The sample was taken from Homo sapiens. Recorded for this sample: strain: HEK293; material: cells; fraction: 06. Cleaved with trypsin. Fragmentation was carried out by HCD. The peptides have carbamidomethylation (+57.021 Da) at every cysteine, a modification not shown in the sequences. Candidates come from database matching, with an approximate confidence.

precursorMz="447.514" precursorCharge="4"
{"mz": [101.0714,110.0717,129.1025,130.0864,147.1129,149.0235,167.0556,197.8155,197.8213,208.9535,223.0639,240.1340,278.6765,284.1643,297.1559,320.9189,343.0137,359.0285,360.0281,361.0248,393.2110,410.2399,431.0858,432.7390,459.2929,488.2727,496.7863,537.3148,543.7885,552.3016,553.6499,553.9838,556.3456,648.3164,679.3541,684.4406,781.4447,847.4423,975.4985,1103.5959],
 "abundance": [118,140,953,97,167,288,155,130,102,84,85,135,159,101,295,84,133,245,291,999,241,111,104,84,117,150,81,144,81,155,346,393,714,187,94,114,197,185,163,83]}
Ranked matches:
1. KPGEARPAPAQKPAQLK: 90%
Mods: none
Molecular formula: C79H135N25O22
Calculated mass: 1786.0214 Da
Intensity explained: 52%
Ion assignments:
* 101.07 = Imm-Q
* 129.10 = y1-H2O
* 130.09 = y1-NH3
* 147.11 = y1
* 240.13 = APA internal
* 278.68 = y5++
* 297.16 = PAQ internal
* 410.24 = PAQL internal
* 459.29 = y4
* 488.27 = b10++
* 543.79 = b11-NH3++
* 552.30 = b11++
* 553.65 = y16+++
* 553.98 = y16+++ isotope
* 556.35 = y5
* 684.44 = y6
* 781.44 = y15++
* 1103.60 = b11